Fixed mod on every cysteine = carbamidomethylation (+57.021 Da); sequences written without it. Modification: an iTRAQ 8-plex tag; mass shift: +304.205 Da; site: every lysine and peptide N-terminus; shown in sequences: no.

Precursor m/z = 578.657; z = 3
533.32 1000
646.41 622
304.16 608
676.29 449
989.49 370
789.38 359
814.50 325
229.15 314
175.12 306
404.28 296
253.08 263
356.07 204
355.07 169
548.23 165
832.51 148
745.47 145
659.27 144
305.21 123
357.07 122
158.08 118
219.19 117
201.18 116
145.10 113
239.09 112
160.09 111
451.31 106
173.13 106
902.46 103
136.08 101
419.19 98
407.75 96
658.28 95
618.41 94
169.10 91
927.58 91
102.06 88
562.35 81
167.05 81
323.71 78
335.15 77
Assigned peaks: y1 = 175.12; y2 = 304.16; y3 = 419.19; y4 = 548.23; y5 = 676.29; y6 = 789.38; y7 = 902.46; y8 = 989.49; b1 = 404.28; b2 = 533.32; b3 = 646.41; b4 = 745.47; b5 = 832.51; y5-H2O = 658.28; y5-NH3 = 659.27; b5-H2O = 814.50; b6-H2O = 927.58; a3 = 618.41; imm(E) = 102.06
Shortlist:
1. VEIVSLIQEDER [99%]
Modifications: only the fixed ones
Theoretical neutral mass: 1732.9514 Da
Share of listed intensity explained: 67%
Cleavages seen: 11 of 11
Source protein: Uncharacterized protein (C7M84_021550, A0A423U8I7)
Residues: 302-313
Organism: Penaeus vannamei
Measured neutral mass: 1732.949 Da
Stretches of unproven order: none

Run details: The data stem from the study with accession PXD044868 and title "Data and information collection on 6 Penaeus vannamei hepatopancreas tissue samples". Species sampled: Penaeus vannamei. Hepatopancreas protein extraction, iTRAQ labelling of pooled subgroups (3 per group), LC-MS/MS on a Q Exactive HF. Experimental condition: material: hepatopancreas; treatment: white spot syndrome virus infection; time: 12 h post infection. Enzyme used for proteolysis: trypsin. The instrument used was Q Exactive HF.